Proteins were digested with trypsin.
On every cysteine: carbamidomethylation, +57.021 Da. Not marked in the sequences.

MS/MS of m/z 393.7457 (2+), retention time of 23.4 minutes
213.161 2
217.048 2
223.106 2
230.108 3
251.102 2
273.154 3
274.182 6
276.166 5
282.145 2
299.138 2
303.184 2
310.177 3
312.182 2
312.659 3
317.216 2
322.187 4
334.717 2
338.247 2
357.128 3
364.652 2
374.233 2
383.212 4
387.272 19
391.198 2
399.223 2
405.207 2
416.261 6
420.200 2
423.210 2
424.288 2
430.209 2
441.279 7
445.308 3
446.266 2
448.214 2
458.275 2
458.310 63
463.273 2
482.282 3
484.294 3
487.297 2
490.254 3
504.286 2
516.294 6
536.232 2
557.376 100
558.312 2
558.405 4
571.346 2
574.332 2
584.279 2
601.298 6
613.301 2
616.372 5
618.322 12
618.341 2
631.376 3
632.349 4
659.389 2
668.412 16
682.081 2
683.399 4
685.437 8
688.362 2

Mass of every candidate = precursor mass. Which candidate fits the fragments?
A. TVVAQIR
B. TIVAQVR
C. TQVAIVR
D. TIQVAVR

The peptide is TQVAIVR (C).

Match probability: 99%
Fragment ions: 557.376 -> y5, 458.310 -> y4, 387.272 -> y3, 668.412 -> y6-NH3, 685.437 -> y6, 441.279 -> y4-NH3, 274.182 -> y2, 213.161 -> IV internal